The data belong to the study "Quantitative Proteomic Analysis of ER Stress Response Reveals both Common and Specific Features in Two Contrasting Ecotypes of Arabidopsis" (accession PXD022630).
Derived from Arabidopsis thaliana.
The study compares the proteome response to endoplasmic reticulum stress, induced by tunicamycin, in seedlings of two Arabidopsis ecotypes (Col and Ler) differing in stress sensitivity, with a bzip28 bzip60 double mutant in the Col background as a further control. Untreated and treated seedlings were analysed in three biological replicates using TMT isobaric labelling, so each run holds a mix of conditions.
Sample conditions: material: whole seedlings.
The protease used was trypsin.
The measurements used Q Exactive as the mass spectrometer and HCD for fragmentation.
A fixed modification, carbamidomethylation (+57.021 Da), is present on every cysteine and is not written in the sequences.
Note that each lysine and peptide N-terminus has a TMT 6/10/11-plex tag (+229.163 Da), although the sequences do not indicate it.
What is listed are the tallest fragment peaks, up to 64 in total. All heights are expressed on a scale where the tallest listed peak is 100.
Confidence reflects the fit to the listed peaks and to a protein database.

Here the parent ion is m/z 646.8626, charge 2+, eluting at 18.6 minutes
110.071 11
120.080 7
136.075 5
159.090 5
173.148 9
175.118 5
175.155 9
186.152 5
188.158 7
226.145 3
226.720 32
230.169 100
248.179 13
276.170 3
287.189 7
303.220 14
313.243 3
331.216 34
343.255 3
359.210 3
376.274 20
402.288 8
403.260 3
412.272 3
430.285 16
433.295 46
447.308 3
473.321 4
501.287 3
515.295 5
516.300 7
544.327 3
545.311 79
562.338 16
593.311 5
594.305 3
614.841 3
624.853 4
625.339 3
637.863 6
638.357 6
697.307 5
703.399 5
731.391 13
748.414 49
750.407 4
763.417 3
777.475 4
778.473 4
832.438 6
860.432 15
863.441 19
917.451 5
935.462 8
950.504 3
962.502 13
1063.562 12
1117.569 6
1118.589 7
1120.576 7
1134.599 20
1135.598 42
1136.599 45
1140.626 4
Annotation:
- 376.274: y(1)
- 433.295: y(2)
- 562.338: y(3)
- 748.414: y(4)
- 863.441: y(5)
- 962.502: y(6)
- 331.216: b(1)
- 430.285: b(2)
- 545.311: b(3)
- 731.391: b(4)
- 860.432: b(5)
- 917.451: b(6)
- 544.327: y(3)-H2O
- 412.272: b(2)-H2O
- 303.220: a(1)
- 402.288: a(2)
- 703.399: a(4)
- 832.438: a(5)
- 637.863: prec-H2O^2
- 159.090: imm. W
- 230.169: cleaved tag
- 638.357: prec-H2O^2+i
Likeliest peptide: TVDWEGK (almost certain)
Modified residues: only the fixed ones
Calculated mass: 1291.7178 Da
Precursor mass error: -5.5 ppm
Cleavages seen: 6 of 6
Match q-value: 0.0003
Observed mass: 1291.711 Da
Residues whose order the peaks leave open: none